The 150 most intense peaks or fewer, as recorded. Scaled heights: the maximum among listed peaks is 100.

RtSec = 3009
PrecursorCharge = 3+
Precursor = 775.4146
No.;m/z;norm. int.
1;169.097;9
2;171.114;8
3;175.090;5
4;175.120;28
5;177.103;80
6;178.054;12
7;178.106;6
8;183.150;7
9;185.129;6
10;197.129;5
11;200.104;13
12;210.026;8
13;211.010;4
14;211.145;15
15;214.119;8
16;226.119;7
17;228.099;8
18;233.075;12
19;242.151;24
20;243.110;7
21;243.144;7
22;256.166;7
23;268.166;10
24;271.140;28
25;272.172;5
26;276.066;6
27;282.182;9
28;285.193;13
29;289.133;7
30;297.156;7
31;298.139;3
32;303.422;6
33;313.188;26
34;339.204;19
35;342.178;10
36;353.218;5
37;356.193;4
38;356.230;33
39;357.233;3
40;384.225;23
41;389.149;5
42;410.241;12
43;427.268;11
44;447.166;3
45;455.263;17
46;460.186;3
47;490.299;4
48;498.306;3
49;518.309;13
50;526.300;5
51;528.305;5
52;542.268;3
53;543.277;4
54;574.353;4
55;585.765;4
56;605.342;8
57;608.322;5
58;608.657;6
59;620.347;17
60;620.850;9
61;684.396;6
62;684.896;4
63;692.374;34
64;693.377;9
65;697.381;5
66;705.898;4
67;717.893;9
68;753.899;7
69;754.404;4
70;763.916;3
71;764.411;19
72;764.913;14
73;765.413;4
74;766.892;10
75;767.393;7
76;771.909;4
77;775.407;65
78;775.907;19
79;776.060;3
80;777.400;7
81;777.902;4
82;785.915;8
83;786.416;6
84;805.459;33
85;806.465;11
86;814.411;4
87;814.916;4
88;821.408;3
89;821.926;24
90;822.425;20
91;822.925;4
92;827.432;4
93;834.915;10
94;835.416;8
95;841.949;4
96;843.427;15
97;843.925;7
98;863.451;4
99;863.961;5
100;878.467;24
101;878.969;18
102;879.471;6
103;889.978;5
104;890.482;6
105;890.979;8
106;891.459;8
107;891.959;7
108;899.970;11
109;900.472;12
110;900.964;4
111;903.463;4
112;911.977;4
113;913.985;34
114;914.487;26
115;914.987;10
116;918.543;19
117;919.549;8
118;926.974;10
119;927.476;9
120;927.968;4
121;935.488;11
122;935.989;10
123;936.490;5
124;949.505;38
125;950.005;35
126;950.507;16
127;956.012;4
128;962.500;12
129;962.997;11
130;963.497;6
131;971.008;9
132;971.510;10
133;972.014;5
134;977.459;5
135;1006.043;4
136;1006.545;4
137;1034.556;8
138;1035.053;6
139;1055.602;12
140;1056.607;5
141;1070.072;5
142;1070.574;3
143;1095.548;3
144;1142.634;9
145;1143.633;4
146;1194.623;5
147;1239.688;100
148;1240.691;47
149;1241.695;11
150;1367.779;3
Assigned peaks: 175.12 = y_1, 518.31 = y_4, 605.34 = y_5, 692.37 = y_6, 805.46 = y_7, 918.54 = y_8, 1055.60 = y_9, 528.31 = y_9(2+), 1142.63 = y_10, 1239.69 = y_11, 620.35 = y_11(2+), 705.90 = y_12(2+), 785.92 = y_13(2+), 843.43 = y_14(2+), 899.97 = y_15(2+), 935.49 = y_16(2+), 971.01 = y_17(2+), 214.12 = b_3, 271.14 = b_4, 384.23 = b_5, 455.26 = b_6, 526.30 = b_7, 543.28 = b_11(2+), 697.38 = y_12-NH3(2+), 777.40 = y_13-NH3(2+), 834.92 = y_14-NH3(2+), 891.46 = y_15-NH3(2+), 926.97 = y_16-NH3(2+), 962.50 = y_17-NH3(2+), 243.14 = a_4, 356.23 = a_5, 427.27 = a_6, 498.31 = a_7, 171.11 = int(GL), 185.13 = int(LA), 200.10 = int(AAG), 242.15 = int(AGL), 256.17 = int(LAA), 276.07 = int(DC[+57.0215]), 313.19 = int(AAGL), 356.19 = int(K[+43.0058]PS), 389.15 = int(LDC[+57.0215]), 447.17 = int(DC[+57.0215]K[+43.0058]), 460.19 = int(ALDC[+57.0215]), 357.23 = a_5 isotope, 620.85 = y_11(2+) isotope, 693.38 = y_6 isotope, 777.90 = y_13-NH3(2+) isotope, 786.42 = y_13(2+) isotope, 806.47 = y_7 isotope, 835.42 = y_14-NH3(2+) isotope, 843.93 = y_14(2+) isotope, 891.96 = y_15-NH3(2+) isotope, 900.47 = y_15(2+) isotope, 919.55 = y_8 isotope, 927.48 = y_16-NH3(2+) isotope, 935.99 = y_16(2+) isotope, 936.49 = y_16(2+) 2nd isotope, 963.00 = y_17-NH3(2+) isotope, 963.50 = y_17-NH3(2+) 2nd isotope, 971.51 = y_17(2+) isotope, 972.01 = y_17(2+) 2nd isotope, 1056.61 = y_9 isotope, 1143.63 = y_10 isotope, 1240.69 = y_11 isotope, 1241.70 = y_11 2nd isotope
Sequences that fit:
#1 AAAGLAALDC[+57.0215]K[+43.0058]PSHLISSPFVR - 85%
Bonds covered: 17 of 21
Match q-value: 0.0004

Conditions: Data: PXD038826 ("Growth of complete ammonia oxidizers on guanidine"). The material is from Candidatus Nitrospira inopinata. The proteins underwent trypsin digestion. Note that the data were acquired on Q Exactive HF with HCD fragmentation.